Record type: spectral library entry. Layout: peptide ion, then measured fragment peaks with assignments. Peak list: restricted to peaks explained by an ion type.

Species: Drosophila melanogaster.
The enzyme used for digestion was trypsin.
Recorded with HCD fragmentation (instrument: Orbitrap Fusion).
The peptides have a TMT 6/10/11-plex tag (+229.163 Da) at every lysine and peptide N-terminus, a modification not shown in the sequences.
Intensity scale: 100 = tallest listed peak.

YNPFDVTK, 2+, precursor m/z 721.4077
1049.581, 6 (y7) / 1049.506, 6 (b7-NH3) /
965.491, 4 (b6) / 935.539, 18 (y6) /
866.424, 30 (b5) / 838.485, 4 (y5) /
751.397, 6 (b4) / 723.401, 5 (a4) /
712.897, 3 (prec-NH3++) / 691.417, 23 (y4) /
604.328, 4 (b3) / 576.391, 50 (y3) /
507.275, 34 (b2) / 479.280, 12 (a2) /
477.322, 18 (y2) / 393.233, 36 (b1) /
376.275, 29 (y1) / 365.238, 16 (a1) /
230.170, 100 (cleaved tag) / 136.076, 5 (immonium Y) /
120.081, 5 (immonium F)
Confidence: 99%

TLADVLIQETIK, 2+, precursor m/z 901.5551
1472.888, 4 (y11 13C) / 1471.887, 3 (y11) /
1359.812, 7 (y10 13C) / 1358.807, 5 (y10) /
1314.749, 4 (b10 13C) / 1313.748, 3 (b10) /
1296.737, 4 (b10-H2O 13C) / 1295.734, 3 (b10-H2O) /
1287.769, 5 (y9) / 1213.702, 7 (b9 13C) /
1212.700, 6 (b9) / 1173.745, 11 (y8 13C) /
1172.741, 10 (y8) / 1083.658, 8 (b8) /
1073.674, 12 (y7) / 960.591, 18 (y6) /
955.601, 25 (b7) / 893.049, 7 (prec-H2O++ 13C) /
892.546, 4 (prec-H2O++) / 847.507, 28 (y5) /
842.516, 48 (b6) / 830.477, 5 (y5-NH3) /
829.497, 4 (y5-H2O) / 814.522, 4 (a6) /
729.432, 49 (b5) / 719.449, 13 (y4) /
701.438, 10 (y4-H2O) / 630.364, 100 (b4) /
590.406, 24 (y3) / 515.338, 18 (b3) /
489.359, 17 (y2) / 444.301, 27 (b2) /
426.290, 4 (b2-H2O) / 416.306, 6 (a2) /
399.223, 4 (int LADV) / 376.275, 56 (y1) /
331.217, 33 (b1) / 303.222, 10 (a1) /
230.170, 81 (cleaved tag)
Confidence: 99%